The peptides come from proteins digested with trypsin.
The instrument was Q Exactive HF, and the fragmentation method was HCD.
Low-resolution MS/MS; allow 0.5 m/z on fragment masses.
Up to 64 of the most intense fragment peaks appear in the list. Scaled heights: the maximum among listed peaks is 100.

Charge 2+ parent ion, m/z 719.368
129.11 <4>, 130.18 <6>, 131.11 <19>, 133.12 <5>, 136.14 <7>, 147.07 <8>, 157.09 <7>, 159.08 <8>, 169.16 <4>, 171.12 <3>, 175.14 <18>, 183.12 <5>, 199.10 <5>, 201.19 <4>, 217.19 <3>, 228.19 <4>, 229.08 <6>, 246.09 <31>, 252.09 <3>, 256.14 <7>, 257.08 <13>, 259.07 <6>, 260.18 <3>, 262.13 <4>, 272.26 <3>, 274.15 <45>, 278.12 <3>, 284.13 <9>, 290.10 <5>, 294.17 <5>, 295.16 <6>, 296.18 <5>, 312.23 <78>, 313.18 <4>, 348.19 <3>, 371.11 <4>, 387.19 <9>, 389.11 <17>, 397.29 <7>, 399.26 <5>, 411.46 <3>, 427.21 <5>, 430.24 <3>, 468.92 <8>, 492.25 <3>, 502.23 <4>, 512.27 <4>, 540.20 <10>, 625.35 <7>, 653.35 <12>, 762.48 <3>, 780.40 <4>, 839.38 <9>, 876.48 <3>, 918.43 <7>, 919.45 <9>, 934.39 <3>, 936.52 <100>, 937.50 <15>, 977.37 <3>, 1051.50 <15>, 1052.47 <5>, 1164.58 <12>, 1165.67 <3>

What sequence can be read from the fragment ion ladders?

Precursor: m/z 719.368; charge: 2+; neutral mass: 1436.721 Da.

y-ion series, C-terminus onward, starting at 19.018 (water plus a proton):
y1 175.14: +156.12 = R
y2 312.23: +137.09 = H
y3 427.21: +114.98 = D
y4 540.20: +112.99 = L/I
y5 653.35: +113.15 = L/I
y6 839.38: +186.03 = W
y7 936.52: +97.14 = P
y8 1051.50: +114.98 = D
y9 1164.58: +113.08 = L/I
Difference between MH+ and the last y ion: 273.15 = a gap that fits C(+57.02) + L/I, or S + W (order open)

The b series goes from the N-terminus, and its starting value is a proton (1.007):
b2 274.15: +273.14 = a gap that fits C(+57.02) + L/I, or S + W (order open)
b3 387.19: +113.04 = L/I
b4 502.23: +115.04 = D

Together the steps give [gap 273.14]LDPWLLDHR, with each open stretch written as its mass. Mass does not tell L from I, so L stands for either.

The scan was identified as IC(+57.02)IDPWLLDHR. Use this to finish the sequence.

273.14 Da is IC(+57.02), whose residues add up to 273.115.
The peptide's calculated mass is 1436.723 Da.

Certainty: 0.99
Marked peaks: y7 = 936.52, y2 = 312.23, b2 = 274.15, a2 = 246.09, y1 = 175.14, y7 M+1 = 937.50, y8 = 1051.50, b2-NH3 = 257.08, y9 = 1164.58, y5 = 653.35, y4 = 540.20, y7-NH3 = 919.45, b3 = 387.19, y6 = 839.38, imm(W) = 159.08, y7++ = 468.92, y1-H2O = 157.09, b2-H2O = 256.14, y7-H2O = 918.43, y2-NH3 = 295.16, y8 M+1 = 1052.47, y3 = 427.21, y2-H2O = 294.17, b4 = 502.23, y9 M+1 = 1165.67